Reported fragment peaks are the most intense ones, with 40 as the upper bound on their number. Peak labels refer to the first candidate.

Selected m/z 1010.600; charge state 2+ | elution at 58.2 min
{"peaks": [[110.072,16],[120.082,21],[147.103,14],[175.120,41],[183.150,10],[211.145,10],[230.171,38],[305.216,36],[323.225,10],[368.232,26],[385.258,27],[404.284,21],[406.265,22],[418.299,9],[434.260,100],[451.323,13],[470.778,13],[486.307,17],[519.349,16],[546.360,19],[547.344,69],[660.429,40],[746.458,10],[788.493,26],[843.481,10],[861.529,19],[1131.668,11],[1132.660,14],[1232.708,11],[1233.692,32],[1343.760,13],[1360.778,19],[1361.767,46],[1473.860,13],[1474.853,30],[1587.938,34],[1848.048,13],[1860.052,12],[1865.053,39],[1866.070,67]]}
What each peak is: 175.120 = y1 +R, 385.258 = y3 +PL, 486.307 = y4 +T, 746.458 = y6 +FL, 1131.668 = y10, 1232.708 = y11 +T, 1360.778 = y12 +Q, 1473.860 = y13 +I, 434.260 = b1 +(tmtpro)-E, 547.344 = b2 +L, 660.429 = b3 +I, 788.493 = b4 +Q, 368.232 = y3-NH3, 843.481 = y7-NH3, 406.265 = a1, 519.349 = a2, 183.150 = internal PL-CO, 211.145 = internal PL, 120.082 = imm. F, 305.216 = intact tag
Candidates: {"(tmtpro)-ELIQTSALNFLTPLR": 0.99}
Modifications: a TMTpro tag on the N-terminus
Matched intensity: 53%
Backbone bonds with an ion: 9 of 14
Source protein: Endophilin-B1 (Sh3glb1, Q9JK48)
Location: 134-148
Measured neutral mass: 2019.185 Da

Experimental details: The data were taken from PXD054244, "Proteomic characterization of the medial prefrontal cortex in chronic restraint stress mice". Origin (species): Mus musculus. Sample details: material: medial prefrontal cortex. The protease used was trypsin. The mass spectrometer used for acquisition was Orbitrap Fusion Lumos.